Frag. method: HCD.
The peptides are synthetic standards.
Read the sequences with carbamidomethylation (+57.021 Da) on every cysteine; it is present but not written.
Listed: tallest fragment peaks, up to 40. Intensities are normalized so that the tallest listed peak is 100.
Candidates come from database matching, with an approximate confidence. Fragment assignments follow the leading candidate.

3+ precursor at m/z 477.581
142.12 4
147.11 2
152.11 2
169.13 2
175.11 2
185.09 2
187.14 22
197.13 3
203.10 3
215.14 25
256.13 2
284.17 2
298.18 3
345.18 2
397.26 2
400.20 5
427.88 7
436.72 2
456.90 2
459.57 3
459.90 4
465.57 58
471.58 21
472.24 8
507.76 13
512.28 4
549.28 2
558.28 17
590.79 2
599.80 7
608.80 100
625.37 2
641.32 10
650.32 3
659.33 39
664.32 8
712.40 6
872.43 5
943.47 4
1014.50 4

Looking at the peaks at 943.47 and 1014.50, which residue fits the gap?
The spacing comes out at 71.03. That corresponds to alanine (A), residue mass 71.04.

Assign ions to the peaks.
147.11 y1 +K, 284.17 y2 +H, 397.26 y3 +L, 512.28 y4 +D, 625.37 y5 +L, 712.40 y6 +S, 872.43 y7 +C, 436.72 y7(2+), 943.47 y8 +A, 472.24 y8(2+), 1014.50 y9 +A, 507.76 y9(2+), 558.28 y10(2+) +T, 608.80 y11(2+) +T, 659.33 y12(2+) +T, 215.14 b2 +LT, 549.28 y10-18(2+), 599.80 y11-18(2+), 650.32 y12-18(2+), 197.13 b2-18, 298.18 b3-18, 187.14 a2, 471.58 precursor-18(3+), 175.11 TT-28 internal, 185.09 TT-18 internal, 203.10 TT internal, 345.18 TTAA internal

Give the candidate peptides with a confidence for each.
#1 LTTTAACSLDLHK (prob. 0.99)

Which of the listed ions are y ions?
y1, y2, y3, y4, y5, y6, y7, y8, y9, y10, y11 and y12.